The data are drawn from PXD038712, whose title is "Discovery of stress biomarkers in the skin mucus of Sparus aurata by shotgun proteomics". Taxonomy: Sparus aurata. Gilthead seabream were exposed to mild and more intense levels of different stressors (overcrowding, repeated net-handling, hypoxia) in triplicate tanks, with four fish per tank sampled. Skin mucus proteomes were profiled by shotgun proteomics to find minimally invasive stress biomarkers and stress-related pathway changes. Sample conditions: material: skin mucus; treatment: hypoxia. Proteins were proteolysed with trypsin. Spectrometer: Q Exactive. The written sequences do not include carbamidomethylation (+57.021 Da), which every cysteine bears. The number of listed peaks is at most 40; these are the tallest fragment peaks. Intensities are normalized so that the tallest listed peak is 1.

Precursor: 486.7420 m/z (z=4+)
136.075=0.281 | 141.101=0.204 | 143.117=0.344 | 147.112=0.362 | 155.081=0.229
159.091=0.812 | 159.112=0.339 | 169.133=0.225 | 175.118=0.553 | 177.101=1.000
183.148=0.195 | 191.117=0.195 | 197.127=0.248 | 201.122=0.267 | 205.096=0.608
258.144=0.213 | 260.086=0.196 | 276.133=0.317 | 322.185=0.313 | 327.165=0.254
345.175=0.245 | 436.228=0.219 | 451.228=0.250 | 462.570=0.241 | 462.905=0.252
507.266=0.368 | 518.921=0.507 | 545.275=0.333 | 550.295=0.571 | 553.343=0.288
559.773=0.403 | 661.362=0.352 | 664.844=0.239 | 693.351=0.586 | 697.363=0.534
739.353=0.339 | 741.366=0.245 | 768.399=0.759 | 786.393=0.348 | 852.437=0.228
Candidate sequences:
1. SN[+0.9840]GIWGPIHELGHNQQR | 95%
Calculated monoisotopic mass: 1942.9398 Da
Intensity explained: 33%
Backbone bonds with an ion: 10 of 16
Protein: Si:ch211-210b2.2 (LOC115569421, A0A671TIB5)
Location: 752-768
Neutral mass: 1942.939 Da
Ion assignments: 159.091: immonium W | 693.351: y12^2 | 175.118: y1 | 559.773: y9^2 | 786.393: y13^2 | 739.353: y6 | 545.275: y4 | 462.905: y12^3+i | 462.570: y12^3 | 664.844: y11^2 | 852.437: y7 | 436.228: y15^4 | 260.086: b3